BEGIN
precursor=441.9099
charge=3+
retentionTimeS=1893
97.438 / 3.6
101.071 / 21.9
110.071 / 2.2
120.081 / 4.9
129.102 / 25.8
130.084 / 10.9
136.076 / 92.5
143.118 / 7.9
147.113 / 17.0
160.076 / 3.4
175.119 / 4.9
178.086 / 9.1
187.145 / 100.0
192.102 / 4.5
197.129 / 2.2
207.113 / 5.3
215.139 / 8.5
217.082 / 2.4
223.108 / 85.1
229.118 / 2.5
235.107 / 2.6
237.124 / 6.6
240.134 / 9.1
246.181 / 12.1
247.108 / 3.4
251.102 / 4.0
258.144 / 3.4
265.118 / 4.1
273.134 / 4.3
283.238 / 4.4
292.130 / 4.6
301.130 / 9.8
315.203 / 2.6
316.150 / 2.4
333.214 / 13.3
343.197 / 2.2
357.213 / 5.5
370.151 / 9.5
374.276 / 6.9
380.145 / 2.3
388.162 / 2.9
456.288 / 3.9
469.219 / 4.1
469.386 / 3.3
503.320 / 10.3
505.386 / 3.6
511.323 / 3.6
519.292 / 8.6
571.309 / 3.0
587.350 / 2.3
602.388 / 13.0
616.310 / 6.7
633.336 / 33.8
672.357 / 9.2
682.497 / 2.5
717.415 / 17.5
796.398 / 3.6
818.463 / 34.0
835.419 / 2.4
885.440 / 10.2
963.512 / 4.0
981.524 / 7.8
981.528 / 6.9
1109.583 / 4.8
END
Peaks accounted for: y1-H2O at 129.102 | y1-NH3 at 130.084 | imm Y at 136.076 | y1 at 147.113 | a2 at 187.145 | b2-H2O at 197.129 | internal-AY-CO at 207.113 | b2 at 215.139 | internal-TD at 217.082 | internal-VE at 229.118 | internal-AY at 235.107 | internal-YT-CO at 237.124 | internal-EK-H2O at 240.134 | y2 at 246.181 | internal-YT-H2O at 247.108 | internal-EK at 258.144 | internal-YT at 265.118 | internal-GAY at 292.130 | a4 at 315.203 | internal-TDV at 316.150 | b4 at 343.197 | internal-VEK at 357.213 | y3 at 374.276 | internal-YTD at 380.145 | y4 at 503.320 | y5 at 602.388 | y6 at 717.415 | y7 at 818.463 | y8-H2O at 963.512 | y8 at 981.524 | y10 at 1109.583
Peptide call: TLGAYTDVEKVK
Confidence: confident
Modified residues: none
Formula: C59H98N14O20
Backbone bonds with an ion: 9 of 11
Another precursor seems to contribute: SYNWSVK/2 at m/z 442.22, with b2 at 251.102 | y3 at 333.214 | y4 at 519.292 | y5 at 633.336 | y6 at 796.398

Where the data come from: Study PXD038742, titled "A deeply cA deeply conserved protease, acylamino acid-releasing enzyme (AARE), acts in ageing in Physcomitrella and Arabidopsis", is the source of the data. The peptides come from proteins digested with trypsin. Which instrument? Q Exactive.